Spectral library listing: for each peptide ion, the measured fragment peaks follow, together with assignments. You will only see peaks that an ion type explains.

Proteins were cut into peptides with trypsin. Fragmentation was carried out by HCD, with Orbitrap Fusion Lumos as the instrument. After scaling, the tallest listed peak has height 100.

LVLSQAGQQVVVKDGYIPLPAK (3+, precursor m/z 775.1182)
185.164 97 a2; 201.123 14 y2-NH3; 213.159 66 b2;
216.097 11 internal SQ; 315.202 66 y3; 525.338 86 y5;
856.488 29 y16(2+); 856.988 59 y16(2+)+i; 858.507 18 y8;
892.006 47 y17(2+); 973.532 36 y9; 999.552 41 y19(2+);
1056.093 58 y20(2+); 1056.594 100 y20(2+)+i; 1101.625 26 y10;
1200.686 15 y11; 1299.758 18 y12
Probability: 99%

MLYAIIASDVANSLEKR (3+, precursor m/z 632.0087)
217.136 100 a2; 235.107 31 internal YA; 245.131 33 b2;
298.212 17 internal AII; 348.189 27 internal LYA; 408.194 24 b3;
559.787 20 y10(2+); 595.310 32 y11(2+); 651.851 58 y12(2+);
708.392 47 y13(2+); 743.911 37 y14(2+); 817.445 40 y7;
825.441 64 y15(2+); 863.473 24 b8; 1118.579 36 y10;
1189.609 67 y11
Probability: 99%

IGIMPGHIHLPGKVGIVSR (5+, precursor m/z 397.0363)
171.112 24 b2; 186.123 11 internal GK; 223.155 12 internal HI-CO;
251.149 27 internal HI; 262.151 14 y2; 283.175 21 internal PGK;
292.139 22 internal PGH; 361.219 22 y3; 364.234 14 internal IHL;
379.745 16 y7(2+); 382.244 15 internal PGKV; 405.222 20 internal PGHI;
456.784 59 y9(2+); 471.619 16 y13(3+); 522.977 24 y15(3+);
523.311 30 y15(3+)+i; 531.323 100 y5; 542.282 31 internal PGHIH;
630.391 59 y6; 655.368 14 internal PGHIHL; 735.436 13 y14(2+);
815.505 23 y8; 912.559 60 y9
Probability: 99%